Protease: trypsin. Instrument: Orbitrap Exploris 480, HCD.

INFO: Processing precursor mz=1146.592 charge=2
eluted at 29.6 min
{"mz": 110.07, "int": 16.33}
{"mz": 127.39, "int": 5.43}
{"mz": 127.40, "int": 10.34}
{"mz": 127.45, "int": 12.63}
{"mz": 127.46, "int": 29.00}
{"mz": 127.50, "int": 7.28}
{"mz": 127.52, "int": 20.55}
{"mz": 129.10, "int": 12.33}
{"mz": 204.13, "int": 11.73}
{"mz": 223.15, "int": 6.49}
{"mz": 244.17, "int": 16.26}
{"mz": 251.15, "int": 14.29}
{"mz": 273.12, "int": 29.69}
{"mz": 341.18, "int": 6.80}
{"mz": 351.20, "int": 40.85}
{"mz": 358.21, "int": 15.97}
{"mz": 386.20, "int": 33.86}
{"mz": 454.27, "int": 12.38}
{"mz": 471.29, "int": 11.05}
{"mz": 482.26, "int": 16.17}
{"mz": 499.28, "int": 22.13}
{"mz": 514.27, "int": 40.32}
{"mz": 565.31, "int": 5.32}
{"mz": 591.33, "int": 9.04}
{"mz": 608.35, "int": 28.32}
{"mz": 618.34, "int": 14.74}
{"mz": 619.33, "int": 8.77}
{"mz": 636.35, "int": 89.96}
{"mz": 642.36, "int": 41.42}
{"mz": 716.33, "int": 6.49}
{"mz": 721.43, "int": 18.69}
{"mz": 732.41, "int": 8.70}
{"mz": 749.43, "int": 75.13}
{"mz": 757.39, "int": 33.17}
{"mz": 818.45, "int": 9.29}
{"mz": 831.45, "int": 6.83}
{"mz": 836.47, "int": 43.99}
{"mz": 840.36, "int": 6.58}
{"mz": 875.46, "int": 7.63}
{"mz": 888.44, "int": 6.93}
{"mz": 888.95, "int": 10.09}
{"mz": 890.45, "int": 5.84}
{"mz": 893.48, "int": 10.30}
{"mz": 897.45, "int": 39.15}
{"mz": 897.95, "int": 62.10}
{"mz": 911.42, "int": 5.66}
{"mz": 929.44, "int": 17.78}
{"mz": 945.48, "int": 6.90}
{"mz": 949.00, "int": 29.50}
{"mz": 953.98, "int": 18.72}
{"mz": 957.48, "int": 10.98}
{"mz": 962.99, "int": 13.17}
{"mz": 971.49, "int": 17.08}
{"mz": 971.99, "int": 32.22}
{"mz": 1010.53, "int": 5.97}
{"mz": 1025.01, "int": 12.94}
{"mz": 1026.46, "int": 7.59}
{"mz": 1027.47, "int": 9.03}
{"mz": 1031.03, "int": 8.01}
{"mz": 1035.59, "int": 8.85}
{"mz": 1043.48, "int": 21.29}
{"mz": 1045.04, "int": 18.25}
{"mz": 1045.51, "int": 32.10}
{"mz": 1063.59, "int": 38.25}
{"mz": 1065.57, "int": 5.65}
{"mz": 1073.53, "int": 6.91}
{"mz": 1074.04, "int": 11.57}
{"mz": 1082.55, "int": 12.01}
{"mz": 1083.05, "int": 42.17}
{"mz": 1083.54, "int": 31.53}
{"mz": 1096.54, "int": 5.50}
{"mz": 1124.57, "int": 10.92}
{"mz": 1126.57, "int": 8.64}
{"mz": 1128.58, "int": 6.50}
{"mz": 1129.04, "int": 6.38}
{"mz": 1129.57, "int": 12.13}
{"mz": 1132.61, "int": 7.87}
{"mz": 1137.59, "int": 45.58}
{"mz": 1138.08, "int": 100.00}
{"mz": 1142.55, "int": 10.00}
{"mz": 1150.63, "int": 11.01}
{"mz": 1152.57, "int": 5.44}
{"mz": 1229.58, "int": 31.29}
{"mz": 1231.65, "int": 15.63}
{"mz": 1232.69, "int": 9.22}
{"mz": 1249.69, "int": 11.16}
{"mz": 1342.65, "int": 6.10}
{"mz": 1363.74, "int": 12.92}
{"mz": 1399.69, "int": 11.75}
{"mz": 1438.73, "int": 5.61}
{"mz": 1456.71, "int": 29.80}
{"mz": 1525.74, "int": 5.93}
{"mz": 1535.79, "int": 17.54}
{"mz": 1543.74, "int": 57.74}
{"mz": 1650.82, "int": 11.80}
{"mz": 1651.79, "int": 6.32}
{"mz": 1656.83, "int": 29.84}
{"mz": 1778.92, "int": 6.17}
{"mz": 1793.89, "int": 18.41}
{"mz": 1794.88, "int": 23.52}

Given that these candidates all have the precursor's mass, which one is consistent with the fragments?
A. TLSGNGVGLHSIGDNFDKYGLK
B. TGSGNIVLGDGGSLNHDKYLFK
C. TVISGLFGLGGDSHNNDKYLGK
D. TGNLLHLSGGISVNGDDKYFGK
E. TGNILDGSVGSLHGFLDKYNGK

Candidate D, TGNLLHLSGGISVNGDDKYFGK. b and y ions matched: 1 for A, 3 for B, 3 for C, 35 for D and 10 for E.

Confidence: 99%
Annotated peaks: {"y(2) +GK": 204.13, "y(3) +F": 351.20, "y(4) +Y": 514.27, "y(5) +K": 642.36, "y(6) +D": 757.39, "y(8) +GD": 929.44, "y(9) +N": 1043.48, "y(10) +V": 1142.55, "y(11) +S": 1229.58, "y(12) +I": 1342.65, "y(13) +G": 1399.69, "y(14) +G": 1456.71, "y(15) +S": 1543.74, "y(16) +L": 1656.83, "y(17) +H": 1793.89, "y(17)++": 897.45, "y(18)++ +L": 953.98, "y(19)++ +L": 1010.53, "b(3) +TGN": 273.12, "b(4) +L": 386.20, "b(5) +L": 499.28, "b(6) +H": 636.35, "b(7) +L": 749.43, "b(8) +S": 836.47, "b(9) +G": 893.48, "b(11) +GI": 1063.59, "b(12) +S": 1150.63, "b(13) +V": 1249.69, "b(14) +N": 1363.74, "b(16) +GD": 1535.79, "b(17) +D": 1650.82, "b(18) +K": 1778.92, "b(19)++ +Y": 971.49, "b(20)++ +F": 1045.04, "b(21)++ +G": 1073.53, "y(1)-H2O": 129.10, "y(8)-H2O": 911.42, "y(9)-NH3": 1026.46, "y(15)-H2O": 1525.74, "y(17)-H2O++": 888.44, "y(17)-NH3++": 888.95, "y(18)-NH3++": 945.48, "b(5)-NH3": 482.26, "b(6)-H2O": 618.34, "b(6)-NH3": 619.33, "b(7)-NH3": 732.41, "b(8)-H2O": 818.45, "b(9)-H2O": 875.46, "b(12)-H2O": 1132.61, "b(19)-NH3++": 962.99, "a(4)": 358.21, "a(5)": 471.29, "a(6)": 608.35, "a(7)": 721.43, "a(11)": 1035.59, "prec-H2O++": 1137.59, "prec-NH3++": 1138.08, "internal LH-CO": 223.15, "internal LH": 251.15, "imm. H": 110.07, "y(17)++ iso1": 897.95, "b(21)++ iso1": 1074.04, "y(17) iso1": 1794.88}